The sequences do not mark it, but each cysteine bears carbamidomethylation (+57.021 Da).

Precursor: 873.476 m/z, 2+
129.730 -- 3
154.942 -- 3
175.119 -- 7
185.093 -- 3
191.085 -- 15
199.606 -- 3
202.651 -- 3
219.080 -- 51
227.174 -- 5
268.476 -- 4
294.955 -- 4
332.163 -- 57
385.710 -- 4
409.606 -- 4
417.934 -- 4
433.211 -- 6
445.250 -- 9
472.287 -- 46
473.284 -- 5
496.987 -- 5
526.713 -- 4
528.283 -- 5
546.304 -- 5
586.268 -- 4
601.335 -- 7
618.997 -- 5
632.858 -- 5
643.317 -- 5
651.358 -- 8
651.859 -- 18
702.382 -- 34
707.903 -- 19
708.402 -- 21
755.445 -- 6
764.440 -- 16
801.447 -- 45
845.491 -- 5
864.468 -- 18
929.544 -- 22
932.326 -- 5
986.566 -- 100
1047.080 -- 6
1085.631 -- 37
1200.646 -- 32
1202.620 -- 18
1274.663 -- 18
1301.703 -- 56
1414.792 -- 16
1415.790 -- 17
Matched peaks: 175.119 [y_1 +R], 472.287 [y_4 +PIS], 601.335 [y_5 +E], 702.382 [y_6 +T], 801.447 [y_7 +V], 929.544 [y_8 +K], 986.566 [y_9 +G], 1085.631 [y_10 +V], 1200.646 [y_11 +D], 1301.703 [y_12 +T], 651.358 [y_12(2+)], 1414.792 [y_13 +L], 707.903 [y_13(2+)], 764.440 [y_14(2+) +I], 219.080 [b_2 +SM], 332.163 [b_3 +I], 445.250 [b_4 +L], 546.304 [b_5 +T], 1274.663 [b_12], 755.445 [y_14-H2O(2+)], 528.283 [b_5-H2O], 643.317 [b_6-H2O], 191.085 [a_2], 864.468 [p-H2O(2+)], 227.174 [internal IL], 708.402 [y_13(2+)+i], 1415.790 [y_13+i]
Putative IDs:
- SMILTDVGKVTEPISR (99%)
Modified residues: none
Elemental formula: C75H132N20O25S
Calculated monoisotopic mass: 1744.9393 Da
Backbone bonds with an ion: 12 of 15
Protein match: Rho GTPase-activating protein 15 (ARHGAP15, Q53QZ3)
Protein positions: 43-58
Observed mass: 1744.937 Da

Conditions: This one is from Homo sapiens. Proteins were digested with trypsin. Fragmentation: HCD.